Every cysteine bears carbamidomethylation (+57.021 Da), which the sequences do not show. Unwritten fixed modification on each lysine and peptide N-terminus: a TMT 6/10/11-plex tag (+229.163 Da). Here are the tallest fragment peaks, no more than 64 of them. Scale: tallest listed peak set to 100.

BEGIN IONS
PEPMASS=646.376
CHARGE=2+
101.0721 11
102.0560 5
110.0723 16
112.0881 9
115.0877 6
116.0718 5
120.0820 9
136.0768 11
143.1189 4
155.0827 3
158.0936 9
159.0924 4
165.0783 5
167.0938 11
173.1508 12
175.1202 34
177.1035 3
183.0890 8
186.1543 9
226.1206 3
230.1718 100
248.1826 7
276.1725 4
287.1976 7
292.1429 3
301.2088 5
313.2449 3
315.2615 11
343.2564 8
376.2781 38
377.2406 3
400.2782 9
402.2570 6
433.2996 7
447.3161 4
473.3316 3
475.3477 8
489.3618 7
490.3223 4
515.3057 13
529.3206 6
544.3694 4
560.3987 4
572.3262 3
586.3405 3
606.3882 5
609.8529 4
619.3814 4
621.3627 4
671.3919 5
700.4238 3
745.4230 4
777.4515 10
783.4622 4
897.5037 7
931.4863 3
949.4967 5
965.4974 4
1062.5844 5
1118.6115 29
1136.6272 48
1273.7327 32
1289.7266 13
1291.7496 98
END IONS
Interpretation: GLDGVMNK
Chance of being right: 80%
Not ruled out: none of these [20%]
Measured neutral mass: 1290.737 Da
Explained peaks: 230.1718: whole tag, 1291.7496: prec, 376.2781: y1, 515.3057: b3, 777.4515: y5, 400.2782: b2, 671.3919: b5, 490.3223: y2, 621.3627: y3, 572.3262: b4

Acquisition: Organism of origin: Cupriavidus necator H16. Sample conditions: strain: H16; material: cells. Enzyme used for proteolysis: trypsin. The experiment used Q Exactive as its mass spectrometer. Charge deconvolution was applied to those fragments whose charge was readable.